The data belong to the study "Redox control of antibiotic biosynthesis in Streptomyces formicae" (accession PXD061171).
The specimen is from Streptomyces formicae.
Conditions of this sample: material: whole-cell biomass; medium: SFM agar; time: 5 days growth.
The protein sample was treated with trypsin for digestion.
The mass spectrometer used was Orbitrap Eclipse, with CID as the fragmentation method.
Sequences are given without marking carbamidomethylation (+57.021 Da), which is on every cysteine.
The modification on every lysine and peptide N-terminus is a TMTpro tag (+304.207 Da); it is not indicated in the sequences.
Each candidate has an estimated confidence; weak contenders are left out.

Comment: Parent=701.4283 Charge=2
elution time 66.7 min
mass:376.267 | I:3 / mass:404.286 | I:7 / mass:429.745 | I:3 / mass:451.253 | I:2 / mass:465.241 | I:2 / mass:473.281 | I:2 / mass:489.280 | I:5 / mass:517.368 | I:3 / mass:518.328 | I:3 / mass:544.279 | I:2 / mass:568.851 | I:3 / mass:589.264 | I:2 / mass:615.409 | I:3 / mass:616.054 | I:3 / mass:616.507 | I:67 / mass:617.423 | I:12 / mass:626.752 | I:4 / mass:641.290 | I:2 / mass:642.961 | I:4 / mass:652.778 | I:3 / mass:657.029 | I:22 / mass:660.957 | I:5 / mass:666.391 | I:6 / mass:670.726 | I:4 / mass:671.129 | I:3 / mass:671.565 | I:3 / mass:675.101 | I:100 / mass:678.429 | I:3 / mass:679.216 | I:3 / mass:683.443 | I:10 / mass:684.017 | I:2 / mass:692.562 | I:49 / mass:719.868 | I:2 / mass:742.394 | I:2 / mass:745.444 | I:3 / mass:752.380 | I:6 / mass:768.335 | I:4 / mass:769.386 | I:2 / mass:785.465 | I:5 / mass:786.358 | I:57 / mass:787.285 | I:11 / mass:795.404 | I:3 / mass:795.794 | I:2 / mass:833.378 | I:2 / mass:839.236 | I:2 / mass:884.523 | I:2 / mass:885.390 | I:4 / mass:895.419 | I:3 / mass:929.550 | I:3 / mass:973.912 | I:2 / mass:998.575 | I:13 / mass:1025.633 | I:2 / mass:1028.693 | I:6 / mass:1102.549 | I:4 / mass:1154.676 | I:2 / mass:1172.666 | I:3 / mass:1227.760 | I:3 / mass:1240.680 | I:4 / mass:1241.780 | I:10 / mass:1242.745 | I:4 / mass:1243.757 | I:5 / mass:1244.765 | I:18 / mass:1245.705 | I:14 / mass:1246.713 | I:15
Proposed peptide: VNVQLAVGAAR
Confidence: 0.90
Modified residues: only the fixed ones
Calculated monoisotopic mass: 1400.8424 Da
Precursor mass error: -0.3 ppm
Explained intensity: 7%
Backbone bonds with an ion: 6 of 10
Measured neutral mass: 1400.842 Da
Explained peaks: b1 at 404.286, y5 at 473.281, b2 at 518.328, b4 at 745.444, y8 at 785.465, y9 at 884.523, b6 at 929.550, y10 at 998.575, b10 at 1227.760